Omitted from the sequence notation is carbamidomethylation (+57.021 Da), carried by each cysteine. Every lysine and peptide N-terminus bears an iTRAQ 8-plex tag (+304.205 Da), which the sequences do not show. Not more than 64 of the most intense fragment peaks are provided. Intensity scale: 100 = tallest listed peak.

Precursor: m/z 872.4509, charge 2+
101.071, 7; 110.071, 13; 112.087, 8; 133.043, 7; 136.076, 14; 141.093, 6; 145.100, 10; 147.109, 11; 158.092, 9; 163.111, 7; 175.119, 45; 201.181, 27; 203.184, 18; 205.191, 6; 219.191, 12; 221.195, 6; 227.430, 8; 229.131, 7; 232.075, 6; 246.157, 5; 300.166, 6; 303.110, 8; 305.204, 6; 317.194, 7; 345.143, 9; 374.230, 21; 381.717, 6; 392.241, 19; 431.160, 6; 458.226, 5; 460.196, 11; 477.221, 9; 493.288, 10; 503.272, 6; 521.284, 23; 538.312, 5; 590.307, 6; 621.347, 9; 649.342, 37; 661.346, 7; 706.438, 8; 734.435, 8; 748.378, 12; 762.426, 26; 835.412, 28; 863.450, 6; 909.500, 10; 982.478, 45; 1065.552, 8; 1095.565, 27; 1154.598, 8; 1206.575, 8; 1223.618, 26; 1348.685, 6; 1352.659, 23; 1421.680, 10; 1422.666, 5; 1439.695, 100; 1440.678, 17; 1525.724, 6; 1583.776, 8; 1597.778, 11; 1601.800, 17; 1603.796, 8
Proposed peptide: SEQLFSSALCAAR
Certainty: firm
Modified residues: only the fixed ones
Formula: C67[13C]7H122N21[15N]O24S
Calculated mass: 1742.8928 Da
Share of listed intensity explained: 55%
Cleavages seen: 12 of 12
Observed mass: 1742.887 Da
Identified fragments:
  982.478 y9
  175.119 y1
  649.342 b3
  835.412 y8
  1095.565 y10
  762.426 b4
  1223.618 y11
  521.284 b2
  1352.659 y12
  392.241 b1
  748.378 y7
  460.196 y4-NH3
  493.288 a2
  909.500 b5
  621.347 a3
  477.221 y4
  158.092 y1-NH3
  1065.552 b7-H2O
  303.110 int. CAA
  1206.575 y11-NH3
  112.087 Imm-R-NH3
  1154.598 b8
  734.435 a4
  661.346 y6
  229.131 y2-NH3
  317.194 y3
  101.071 Imm-Q
  133.043 Imm-C(cam)
  590.307 y5
  503.272 b2-H2O
  863.450 parent-H2O++
  300.166 y3-NH3
  232.075 int. CA
  246.157 y2

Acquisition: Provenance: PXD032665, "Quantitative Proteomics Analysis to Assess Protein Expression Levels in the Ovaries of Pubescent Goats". Species sampled: Capra hircus. Conditions of this sample: strain: Anhui white goat; material: ovary; itraq mix: prepubertal and pubertal ovaries. Digestion was done with trypsin. The peptides were measured on Q Exactive HF.